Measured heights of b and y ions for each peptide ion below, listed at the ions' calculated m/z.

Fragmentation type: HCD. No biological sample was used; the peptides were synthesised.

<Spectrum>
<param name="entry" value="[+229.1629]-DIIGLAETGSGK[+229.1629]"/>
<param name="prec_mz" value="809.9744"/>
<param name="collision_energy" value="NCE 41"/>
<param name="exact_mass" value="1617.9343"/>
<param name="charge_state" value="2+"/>
<masses>345.197 376.276 433.297 458.281 520.329 571.365 577.351 628.387 678.398 741.471 807.441 812.508 878.478 941.551 991.562 1042.598 1048.584 1161.668 1274.752</masses>
<heights>1.00 0.10 0.13 0.52 0.08 0.22 0.15 0.34 0.16 0.16 0.08 0.09 0.11 0.06 0.03 0.01 0.10 0.04 0.02</heights>
<annotation>"b1" "y1" "y2" "b2" "y3" "b3" "y4" "b4" "y5" "b5" "y6" "b6" "y7" "b7" "y8" "b8" "y9" "y10" "y11"</annotation>
</Spectrum>

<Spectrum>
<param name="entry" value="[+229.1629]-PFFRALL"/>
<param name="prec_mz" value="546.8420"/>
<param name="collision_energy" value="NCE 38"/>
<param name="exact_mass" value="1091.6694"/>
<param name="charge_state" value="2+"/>
<masses>132.102 245.186 389.234 424.753 472.324 474.291 481.295 619.393 621.360 766.461</masses>
<heights>0.31 0.31 1.00 0.37 0.05 0.85 0.26 0.10 0.44 0.16</heights>
<annotation>"y1" "y2" "b4^2" "b5^2" "y4" "b2" "b6^2" "y5" "b3" "y6"</annotation>
</Spectrum>

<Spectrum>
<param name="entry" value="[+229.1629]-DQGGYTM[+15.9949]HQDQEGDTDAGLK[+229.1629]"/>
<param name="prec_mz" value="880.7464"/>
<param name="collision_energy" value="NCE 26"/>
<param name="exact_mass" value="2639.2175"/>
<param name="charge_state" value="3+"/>
<masses>345.197 376.276 489.360 546.381 568.256 617.418 632.285 689.798 732.445 750.362 753.368 753.828 818.349 821.897 833.493 846.860 851.410 904.373 948.520 954.897 998.445 1005.541 1012.410 1047.929 1132.982 1134.584 1262.643 1377.670 1505.728</masses>
<heights>0.22 0.45 0.10 0.63 0.37 0.84 0.63 1.00 0.37 0.20 0.25 0.69 0.65 0.39 0.65 0.24 0.31 0.59 0.16 0.22 0.33 0.82 0.59 0.29 0.14 0.41 0.25 0.47 0.16</heights>
<annotation>"b1" "y1" "y2" "y3" "b8^2" "y4" "b9^2" "b10^2" "y5" "b5" "y12^2" "b11^2" "b12^2" "y13^2" "y6" "b13^2" "b6" "b14^2" "y7" "b15^2" "b7" "y8" "b16^2" "b17^2" "b19^2" "y9" "y10" "y11" "y12"</annotation>
</Spectrum>

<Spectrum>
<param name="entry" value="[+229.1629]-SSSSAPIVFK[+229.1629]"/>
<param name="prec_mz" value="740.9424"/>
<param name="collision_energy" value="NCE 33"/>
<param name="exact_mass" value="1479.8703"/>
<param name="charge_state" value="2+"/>
<masses>317.202 376.276 404.234 416.778 491.266 523.344 578.298 622.413 649.335 746.388 832.549 859.472 903.586 958.541 990.619 1077.651 1105.609 1164.683</masses>
<heights>0.23 0.57 0.19 0.03 0.22 0.64 0.45 0.38 1.00 0.09 0.98 0.37 0.15 0.36 0.11 0.11 0.16 0.11</heights>
<annotation>"b1" "y1" "b2" "y5^2" "b3" "y2" "b4" "y3" "b5" "b6" "y5" "b7" "y6" "b8" "y7" "y8" "b9" "y9"</annotation>
</Spectrum>